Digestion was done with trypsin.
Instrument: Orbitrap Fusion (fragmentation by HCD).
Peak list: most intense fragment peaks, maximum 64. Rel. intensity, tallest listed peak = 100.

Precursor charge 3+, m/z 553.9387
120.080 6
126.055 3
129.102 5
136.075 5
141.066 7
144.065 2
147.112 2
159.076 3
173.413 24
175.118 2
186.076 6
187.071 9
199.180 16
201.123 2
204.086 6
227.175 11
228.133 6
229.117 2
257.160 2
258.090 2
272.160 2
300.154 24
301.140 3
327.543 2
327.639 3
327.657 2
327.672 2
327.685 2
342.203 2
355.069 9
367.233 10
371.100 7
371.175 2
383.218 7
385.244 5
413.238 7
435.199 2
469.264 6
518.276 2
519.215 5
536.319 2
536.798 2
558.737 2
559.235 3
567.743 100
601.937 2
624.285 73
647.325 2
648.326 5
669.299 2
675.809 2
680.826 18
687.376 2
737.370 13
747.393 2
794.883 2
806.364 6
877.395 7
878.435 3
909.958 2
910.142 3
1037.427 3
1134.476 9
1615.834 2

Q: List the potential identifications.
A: ADLILPC[+57.0215]AHSFC[+57.0215]QK (near certain)

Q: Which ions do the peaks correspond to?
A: 120.080 [F immonium], 129.102 [y1-H2O], 147.112 [y1], 159.076 [a2], 187.071 [b2], 199.180 [internal-LI-CO], 201.123 [internal-DL-CO], 227.175 [internal-LI], 229.117 [internal-DL], 257.160 [y2-H2O], 258.090 [internal-PC[+57.0215]], 272.160 [a3], 300.154 [b3], 342.203 [internal-DLI], 371.175 [internal-LPC[+57.0215]], 385.244 [a4], 413.238 [b4], 435.199 [y3], 519.215 [y8²⁺], 558.737 [y9-H2O²⁺], 559.235 [y9-NH3²⁺], 567.743 [y9²⁺], 624.285 [y10²⁺], 669.299 [y5], 680.826 [y11²⁺], 737.370 [y12²⁺], 794.883 [y13²⁺], 806.364 [y6], 877.395 [y7], 1037.427 [y8], 1134.476 [y9]

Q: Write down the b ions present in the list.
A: b2, b3 and b4.